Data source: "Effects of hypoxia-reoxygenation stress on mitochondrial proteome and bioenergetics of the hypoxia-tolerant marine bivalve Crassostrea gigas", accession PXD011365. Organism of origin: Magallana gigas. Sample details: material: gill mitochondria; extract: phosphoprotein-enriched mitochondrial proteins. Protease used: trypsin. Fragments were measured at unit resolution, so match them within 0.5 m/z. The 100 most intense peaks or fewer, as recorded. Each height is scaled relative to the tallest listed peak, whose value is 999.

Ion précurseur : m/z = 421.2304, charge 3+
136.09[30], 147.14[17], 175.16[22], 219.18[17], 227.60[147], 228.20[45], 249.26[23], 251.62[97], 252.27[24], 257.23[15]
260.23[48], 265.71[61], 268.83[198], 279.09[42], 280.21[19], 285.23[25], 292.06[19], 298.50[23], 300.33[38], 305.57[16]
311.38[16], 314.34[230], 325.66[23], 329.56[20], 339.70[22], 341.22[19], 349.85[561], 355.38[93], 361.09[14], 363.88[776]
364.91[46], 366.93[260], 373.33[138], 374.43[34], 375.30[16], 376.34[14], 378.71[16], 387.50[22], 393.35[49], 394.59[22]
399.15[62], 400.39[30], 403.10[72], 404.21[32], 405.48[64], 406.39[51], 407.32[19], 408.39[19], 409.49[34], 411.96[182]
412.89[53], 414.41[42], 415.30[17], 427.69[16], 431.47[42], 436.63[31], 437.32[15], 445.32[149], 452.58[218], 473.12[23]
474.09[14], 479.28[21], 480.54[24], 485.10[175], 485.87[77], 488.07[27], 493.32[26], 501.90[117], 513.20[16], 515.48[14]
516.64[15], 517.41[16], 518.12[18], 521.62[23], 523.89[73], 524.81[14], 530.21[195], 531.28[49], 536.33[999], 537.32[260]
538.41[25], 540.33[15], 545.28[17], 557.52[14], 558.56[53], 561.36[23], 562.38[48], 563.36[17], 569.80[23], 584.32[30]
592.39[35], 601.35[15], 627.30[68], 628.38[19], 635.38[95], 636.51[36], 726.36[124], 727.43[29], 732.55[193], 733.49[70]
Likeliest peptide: FHNMPVYLLK - confident
Modifications: none
Formula: C61H92N14O13S
Calculated mass: 1260.6689 Da
Mass error: +0.4 ppm
Cleavages seen: 7 of 9
Observed mass: 1260.669 Da
Fragment ions: y4 (536.33), b6++ (363.88), y4 M+1 (537.32), y6++ (366.93), b5++ (314.34), y4++ (268.83), b4 (530.21), y6 (732.55), b7++ (445.32), y3 (373.33), b6 (726.36), b8++ (501.90), y5 (635.38), y6 M+1 (733.49), b5 (627.30), b3 (399.15), b4 M+1 (531.28), y2 (260.23), y5 M+1 (636.51), y3 M+1 (374.43), immonium Y (136.09), b6 M+1 (727.43), b2 (285.23), b5 M+1 (628.38)